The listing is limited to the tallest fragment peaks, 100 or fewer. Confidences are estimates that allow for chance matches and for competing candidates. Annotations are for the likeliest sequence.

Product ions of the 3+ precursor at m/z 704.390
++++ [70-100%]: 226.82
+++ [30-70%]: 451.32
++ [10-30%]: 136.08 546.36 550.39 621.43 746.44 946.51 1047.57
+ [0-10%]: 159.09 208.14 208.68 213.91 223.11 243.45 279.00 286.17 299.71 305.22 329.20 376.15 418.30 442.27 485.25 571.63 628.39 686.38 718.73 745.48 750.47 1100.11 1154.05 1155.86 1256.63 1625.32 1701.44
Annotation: 159.09: imm W, 305.22: whole tag, 418.30: b1, 451.32: y1, 546.36: b2, 550.39: y2, 621.43: y3, 746.44: b4, 750.47: y4, 946.51: b6, 1047.57: b7
Matches:
#1 [TMTpro]-LQAEAETWQEAVK[TMTpro]: confident
Chemical formula: C82[13C]14H153N19[15N]4O29
Matched intensity: 38%
Bonds covered: 9 of 12
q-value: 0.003
Observed mass: 2110.148 Da

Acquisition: The digesting enzyme was trypsin. The measurements were made on Orbitrap Fusion Lumos.